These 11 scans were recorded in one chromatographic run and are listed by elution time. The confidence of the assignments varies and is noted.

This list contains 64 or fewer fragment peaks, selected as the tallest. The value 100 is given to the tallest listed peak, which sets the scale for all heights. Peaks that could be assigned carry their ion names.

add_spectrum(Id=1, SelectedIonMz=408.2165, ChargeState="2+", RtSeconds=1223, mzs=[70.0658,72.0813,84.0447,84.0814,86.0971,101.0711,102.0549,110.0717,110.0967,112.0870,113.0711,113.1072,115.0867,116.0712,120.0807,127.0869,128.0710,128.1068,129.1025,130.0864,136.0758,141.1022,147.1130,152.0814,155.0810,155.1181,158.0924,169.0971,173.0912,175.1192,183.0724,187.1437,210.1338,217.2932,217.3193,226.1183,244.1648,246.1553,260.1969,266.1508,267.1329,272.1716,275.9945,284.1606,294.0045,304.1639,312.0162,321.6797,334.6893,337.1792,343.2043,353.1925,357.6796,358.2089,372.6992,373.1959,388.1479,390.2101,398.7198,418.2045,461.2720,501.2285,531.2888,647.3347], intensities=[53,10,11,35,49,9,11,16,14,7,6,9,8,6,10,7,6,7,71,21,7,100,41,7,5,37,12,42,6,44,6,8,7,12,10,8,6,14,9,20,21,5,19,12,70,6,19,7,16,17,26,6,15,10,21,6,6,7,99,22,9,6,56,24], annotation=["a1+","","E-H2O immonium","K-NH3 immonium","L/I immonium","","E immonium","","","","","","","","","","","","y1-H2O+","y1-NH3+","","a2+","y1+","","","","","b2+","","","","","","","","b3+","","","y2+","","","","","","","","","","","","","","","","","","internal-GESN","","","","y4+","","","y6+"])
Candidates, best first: {"[+26.0157]-AAGESNLK": "75%"}

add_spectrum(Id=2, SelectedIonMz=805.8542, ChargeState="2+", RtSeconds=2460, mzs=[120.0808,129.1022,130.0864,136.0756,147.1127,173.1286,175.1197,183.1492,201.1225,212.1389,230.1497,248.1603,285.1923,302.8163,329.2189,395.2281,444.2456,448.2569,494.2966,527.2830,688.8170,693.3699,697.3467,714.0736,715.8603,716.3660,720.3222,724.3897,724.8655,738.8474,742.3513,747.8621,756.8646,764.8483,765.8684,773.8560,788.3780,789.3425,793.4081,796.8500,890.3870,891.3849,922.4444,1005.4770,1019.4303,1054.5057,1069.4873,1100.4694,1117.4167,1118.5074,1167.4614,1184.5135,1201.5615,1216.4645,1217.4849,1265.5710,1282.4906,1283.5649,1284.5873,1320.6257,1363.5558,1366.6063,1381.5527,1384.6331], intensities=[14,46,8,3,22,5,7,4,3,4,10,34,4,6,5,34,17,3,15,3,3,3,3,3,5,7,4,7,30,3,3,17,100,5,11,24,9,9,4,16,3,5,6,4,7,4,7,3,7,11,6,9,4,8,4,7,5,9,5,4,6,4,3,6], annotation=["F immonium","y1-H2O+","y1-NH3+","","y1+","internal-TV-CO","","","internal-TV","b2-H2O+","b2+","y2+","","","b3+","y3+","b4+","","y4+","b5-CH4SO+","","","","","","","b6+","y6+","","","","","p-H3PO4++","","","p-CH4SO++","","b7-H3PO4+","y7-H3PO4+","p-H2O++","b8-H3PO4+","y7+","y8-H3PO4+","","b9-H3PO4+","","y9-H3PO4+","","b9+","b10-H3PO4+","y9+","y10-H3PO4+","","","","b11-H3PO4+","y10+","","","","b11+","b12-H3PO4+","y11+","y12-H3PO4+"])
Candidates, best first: {"KTVDM[+15.9949]ES[+79.9663]TEVFTK": "98%"}

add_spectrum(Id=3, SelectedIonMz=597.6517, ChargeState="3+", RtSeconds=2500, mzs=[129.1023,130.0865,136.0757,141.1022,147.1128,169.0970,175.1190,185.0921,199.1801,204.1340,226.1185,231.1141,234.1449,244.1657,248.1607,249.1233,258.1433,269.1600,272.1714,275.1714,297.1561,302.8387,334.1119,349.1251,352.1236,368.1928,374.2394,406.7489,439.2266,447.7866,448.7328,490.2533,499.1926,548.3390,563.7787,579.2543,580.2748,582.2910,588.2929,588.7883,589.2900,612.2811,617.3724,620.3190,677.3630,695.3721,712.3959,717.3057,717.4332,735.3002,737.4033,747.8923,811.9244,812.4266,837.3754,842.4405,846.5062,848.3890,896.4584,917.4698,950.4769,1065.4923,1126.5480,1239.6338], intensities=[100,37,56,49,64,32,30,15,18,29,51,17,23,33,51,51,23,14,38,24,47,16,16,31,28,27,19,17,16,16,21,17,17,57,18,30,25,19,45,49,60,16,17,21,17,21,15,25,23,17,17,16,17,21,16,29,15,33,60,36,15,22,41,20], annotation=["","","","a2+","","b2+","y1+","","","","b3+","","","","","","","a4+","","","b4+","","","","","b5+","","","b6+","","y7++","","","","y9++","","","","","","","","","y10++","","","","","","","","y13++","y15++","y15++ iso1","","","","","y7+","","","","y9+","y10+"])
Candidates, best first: {"[+26.0157]-AAGAAAIITEPEHTKER": "85%"}

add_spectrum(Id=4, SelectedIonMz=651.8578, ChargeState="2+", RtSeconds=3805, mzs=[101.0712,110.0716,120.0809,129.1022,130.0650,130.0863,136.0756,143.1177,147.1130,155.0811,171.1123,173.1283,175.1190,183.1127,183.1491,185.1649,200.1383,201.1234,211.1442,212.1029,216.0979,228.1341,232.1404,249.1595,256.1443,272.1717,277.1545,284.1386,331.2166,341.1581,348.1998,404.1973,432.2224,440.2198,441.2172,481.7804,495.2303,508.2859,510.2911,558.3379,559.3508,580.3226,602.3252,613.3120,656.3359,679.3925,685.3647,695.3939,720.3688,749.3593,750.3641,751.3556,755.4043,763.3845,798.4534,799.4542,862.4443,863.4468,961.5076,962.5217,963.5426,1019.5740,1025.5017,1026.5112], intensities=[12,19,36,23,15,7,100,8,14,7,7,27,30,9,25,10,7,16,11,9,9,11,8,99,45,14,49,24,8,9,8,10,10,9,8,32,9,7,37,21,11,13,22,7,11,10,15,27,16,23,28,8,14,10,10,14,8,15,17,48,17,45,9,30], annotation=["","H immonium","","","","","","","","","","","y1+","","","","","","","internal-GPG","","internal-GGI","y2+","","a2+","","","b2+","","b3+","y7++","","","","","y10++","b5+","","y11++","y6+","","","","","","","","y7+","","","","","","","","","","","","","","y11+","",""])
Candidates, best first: {"[+26.0157]-AWGPGLHGGIVGR": "70%"}

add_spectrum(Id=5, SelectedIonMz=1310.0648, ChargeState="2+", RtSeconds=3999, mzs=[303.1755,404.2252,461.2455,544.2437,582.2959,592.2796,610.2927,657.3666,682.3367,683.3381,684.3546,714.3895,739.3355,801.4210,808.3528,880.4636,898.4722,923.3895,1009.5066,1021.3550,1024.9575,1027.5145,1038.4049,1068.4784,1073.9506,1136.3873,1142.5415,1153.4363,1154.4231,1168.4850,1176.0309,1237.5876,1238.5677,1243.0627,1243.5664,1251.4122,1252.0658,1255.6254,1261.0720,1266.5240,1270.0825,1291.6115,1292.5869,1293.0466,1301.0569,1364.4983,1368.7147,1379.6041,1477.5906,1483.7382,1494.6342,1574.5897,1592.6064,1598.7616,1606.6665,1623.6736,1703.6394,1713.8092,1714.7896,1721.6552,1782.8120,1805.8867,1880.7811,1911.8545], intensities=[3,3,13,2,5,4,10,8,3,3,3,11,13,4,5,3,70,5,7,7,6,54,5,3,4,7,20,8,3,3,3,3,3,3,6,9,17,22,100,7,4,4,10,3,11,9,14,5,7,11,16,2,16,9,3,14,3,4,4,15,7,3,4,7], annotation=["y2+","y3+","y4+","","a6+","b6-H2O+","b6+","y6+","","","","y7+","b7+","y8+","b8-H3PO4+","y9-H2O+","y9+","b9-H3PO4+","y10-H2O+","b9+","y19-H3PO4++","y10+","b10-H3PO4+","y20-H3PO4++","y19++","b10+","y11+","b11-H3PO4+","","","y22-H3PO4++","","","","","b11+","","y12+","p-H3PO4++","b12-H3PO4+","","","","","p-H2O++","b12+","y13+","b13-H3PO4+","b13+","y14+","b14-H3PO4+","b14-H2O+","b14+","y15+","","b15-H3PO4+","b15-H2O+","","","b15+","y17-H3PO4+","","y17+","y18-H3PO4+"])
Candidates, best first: {"GLNTSHES[+79.9663]DDDILDEPSGPVGTQR": "99%"}

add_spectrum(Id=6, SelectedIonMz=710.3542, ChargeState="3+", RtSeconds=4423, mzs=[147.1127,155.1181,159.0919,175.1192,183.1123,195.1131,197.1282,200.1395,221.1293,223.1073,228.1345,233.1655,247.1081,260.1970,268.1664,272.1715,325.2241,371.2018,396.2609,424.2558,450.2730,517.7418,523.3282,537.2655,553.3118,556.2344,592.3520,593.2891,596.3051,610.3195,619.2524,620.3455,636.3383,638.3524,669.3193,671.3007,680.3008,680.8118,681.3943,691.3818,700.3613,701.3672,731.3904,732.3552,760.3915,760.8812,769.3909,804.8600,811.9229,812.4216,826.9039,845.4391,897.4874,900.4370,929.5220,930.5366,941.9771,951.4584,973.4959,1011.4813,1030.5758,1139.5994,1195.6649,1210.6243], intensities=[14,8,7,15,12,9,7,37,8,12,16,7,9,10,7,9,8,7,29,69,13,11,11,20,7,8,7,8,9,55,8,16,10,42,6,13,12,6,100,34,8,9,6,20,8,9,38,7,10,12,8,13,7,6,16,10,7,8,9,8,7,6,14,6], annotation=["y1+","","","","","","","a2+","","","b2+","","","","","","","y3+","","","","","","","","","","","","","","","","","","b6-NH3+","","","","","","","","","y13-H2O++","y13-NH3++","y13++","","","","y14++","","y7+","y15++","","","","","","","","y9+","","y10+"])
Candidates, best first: {"NLTFDPETANQYLHLSHK at M+1": "99%"}

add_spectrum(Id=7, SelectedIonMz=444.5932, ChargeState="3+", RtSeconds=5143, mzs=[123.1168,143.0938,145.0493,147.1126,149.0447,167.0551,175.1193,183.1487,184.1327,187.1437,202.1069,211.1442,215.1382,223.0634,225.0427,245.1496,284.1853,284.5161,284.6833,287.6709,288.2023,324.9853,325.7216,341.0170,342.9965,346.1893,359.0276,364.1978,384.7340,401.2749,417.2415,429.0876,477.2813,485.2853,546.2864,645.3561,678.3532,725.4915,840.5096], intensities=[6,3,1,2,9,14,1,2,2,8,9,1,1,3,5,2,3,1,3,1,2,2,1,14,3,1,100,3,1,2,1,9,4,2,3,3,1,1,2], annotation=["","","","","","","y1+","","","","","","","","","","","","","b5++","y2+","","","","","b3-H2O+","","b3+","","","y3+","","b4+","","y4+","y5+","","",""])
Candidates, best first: {"[+26.0157]-ISHLPLVEELR": "35%"}

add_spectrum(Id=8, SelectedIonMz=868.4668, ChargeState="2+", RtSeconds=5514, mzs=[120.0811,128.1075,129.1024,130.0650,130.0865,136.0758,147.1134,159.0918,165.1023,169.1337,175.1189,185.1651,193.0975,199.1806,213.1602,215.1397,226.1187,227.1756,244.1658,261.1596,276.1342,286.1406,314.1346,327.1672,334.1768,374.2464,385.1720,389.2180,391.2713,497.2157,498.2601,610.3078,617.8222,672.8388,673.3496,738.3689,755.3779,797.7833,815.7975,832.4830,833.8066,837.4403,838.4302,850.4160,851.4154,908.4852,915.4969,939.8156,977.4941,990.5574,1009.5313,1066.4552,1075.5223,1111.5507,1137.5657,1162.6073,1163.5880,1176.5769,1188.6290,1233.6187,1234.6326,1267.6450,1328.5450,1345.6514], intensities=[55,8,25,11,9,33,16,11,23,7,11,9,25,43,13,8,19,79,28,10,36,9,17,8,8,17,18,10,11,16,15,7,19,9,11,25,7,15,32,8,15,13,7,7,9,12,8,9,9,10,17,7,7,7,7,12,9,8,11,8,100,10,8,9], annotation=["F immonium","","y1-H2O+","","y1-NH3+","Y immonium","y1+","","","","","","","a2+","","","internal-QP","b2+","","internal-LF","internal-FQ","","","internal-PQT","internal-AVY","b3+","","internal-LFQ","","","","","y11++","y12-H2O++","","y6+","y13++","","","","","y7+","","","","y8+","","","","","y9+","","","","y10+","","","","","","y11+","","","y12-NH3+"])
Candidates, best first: {"ILFQPQTAVYES[+27.9949]LAK": "85%"}

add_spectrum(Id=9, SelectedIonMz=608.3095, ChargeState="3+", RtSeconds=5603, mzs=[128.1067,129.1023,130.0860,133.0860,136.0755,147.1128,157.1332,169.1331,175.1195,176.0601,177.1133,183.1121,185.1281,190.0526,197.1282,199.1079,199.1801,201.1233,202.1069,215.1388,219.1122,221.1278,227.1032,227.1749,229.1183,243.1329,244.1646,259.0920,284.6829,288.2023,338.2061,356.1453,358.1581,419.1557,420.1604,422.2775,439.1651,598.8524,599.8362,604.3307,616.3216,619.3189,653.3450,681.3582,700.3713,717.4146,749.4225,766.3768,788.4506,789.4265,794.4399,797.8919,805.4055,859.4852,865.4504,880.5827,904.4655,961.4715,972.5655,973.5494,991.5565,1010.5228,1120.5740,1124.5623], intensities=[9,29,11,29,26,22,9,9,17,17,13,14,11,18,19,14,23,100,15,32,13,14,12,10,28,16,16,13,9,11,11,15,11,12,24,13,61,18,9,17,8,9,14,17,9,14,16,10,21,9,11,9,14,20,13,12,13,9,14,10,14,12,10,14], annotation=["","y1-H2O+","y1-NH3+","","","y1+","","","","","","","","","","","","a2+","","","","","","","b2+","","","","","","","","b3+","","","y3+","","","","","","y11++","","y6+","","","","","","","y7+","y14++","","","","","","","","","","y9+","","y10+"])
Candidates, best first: {"DLEEVLNSELSGN[+0.9840]FKK": "95%"}

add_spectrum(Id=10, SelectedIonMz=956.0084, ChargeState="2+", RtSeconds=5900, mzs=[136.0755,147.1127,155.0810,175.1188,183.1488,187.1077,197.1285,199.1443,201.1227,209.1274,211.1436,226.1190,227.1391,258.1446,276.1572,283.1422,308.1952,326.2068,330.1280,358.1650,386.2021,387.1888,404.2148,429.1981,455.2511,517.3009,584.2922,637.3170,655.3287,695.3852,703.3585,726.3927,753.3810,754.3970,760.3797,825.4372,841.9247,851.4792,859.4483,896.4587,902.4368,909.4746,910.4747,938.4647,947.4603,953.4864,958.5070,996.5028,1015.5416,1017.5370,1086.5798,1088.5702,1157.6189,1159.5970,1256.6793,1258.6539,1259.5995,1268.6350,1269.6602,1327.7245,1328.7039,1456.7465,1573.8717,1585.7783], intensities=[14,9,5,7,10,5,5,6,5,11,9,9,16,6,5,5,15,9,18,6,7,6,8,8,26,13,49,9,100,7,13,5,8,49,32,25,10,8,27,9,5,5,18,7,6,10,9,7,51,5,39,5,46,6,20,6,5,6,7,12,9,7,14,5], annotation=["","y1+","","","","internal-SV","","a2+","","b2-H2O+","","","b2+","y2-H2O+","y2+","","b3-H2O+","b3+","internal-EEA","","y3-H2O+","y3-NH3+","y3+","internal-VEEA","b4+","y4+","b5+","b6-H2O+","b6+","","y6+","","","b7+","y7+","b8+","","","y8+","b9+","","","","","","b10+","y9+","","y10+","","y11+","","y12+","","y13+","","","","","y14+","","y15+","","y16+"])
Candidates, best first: {"[+26.0157]-LSVEEAVAAGVVGGEIQEK": "90%"}

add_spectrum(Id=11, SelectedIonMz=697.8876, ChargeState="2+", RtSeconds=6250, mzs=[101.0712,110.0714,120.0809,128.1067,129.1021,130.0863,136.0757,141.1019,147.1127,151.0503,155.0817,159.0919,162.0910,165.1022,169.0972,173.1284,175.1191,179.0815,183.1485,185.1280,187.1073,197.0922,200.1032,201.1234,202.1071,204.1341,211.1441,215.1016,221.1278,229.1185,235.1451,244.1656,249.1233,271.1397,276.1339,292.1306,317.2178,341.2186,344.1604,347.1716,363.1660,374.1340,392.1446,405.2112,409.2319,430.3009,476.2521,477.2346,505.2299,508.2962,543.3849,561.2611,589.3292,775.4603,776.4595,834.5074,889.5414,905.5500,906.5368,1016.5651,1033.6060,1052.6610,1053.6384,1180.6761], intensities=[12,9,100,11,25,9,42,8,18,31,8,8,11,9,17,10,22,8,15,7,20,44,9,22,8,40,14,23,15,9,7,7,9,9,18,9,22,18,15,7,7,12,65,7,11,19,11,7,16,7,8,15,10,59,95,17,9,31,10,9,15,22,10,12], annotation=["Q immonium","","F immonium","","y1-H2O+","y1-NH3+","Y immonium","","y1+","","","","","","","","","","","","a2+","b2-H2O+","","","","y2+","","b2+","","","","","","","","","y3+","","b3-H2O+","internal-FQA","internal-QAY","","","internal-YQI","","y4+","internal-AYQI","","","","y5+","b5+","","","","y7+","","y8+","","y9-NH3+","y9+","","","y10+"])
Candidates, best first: {"[+42.0106]-ATFQAYQILIGK": "85%"}

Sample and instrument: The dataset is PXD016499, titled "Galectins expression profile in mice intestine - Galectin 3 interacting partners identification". organism=Mus musculus. Jejunum enterocyte lysates (Triton X-100/NP40); lactose-agarose pull-down with on-bead trypsin/LysC digestion, or Gal3-His Ni-NTA pull-down, SDS-PAGE band, in-gel digestion, StageTip desalting; nanoLC-MS/MS on Q Exactive HF-X or Orbitrap Fusion. Experimental condition: strain: C57BL/6; material: jejunum enterocytes. The protease here was trypsin. Fragmentation mode: HCD.